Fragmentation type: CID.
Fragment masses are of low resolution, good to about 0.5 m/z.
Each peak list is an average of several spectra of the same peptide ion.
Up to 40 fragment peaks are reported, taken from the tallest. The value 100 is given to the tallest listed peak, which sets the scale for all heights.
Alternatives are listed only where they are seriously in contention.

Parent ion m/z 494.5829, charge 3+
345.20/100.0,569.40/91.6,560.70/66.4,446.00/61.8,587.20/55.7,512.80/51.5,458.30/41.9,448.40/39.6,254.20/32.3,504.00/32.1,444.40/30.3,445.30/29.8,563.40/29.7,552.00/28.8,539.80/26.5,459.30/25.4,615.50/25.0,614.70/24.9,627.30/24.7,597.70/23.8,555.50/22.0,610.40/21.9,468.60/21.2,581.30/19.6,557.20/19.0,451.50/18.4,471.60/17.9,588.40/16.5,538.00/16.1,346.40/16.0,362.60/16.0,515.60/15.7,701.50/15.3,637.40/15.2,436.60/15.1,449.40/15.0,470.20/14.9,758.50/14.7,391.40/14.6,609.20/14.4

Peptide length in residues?
Its length is 14 residues.

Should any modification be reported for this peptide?
No modification to report.

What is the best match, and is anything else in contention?
RPGPSDNGNEIPTK, 0.99

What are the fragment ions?
254.20 -> b2+; 345.20 -> y3+; 362.60 -> b7++; 391.40 -> b8++; 448.40 -> b9++; 458.30 -> y4+; 512.80 -> b10++; 538.00 -> y10++; 569.40 -> b11++; 587.20 -> y5+; 610.40 -> b6+; 614.70 -> y12++; 701.50 -> y6+; 758.50 -> y7+

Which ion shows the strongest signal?
m/z 345.20 is y3+: the last 3 residues (PTK), charge 1+.

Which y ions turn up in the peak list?
y3, y4, y5, y6, y7, y10 and y12.

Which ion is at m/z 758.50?
Ion: y7+. m/z: 758.50. Corresponds to the last 7 residues (GNEIPTK), charge 1+.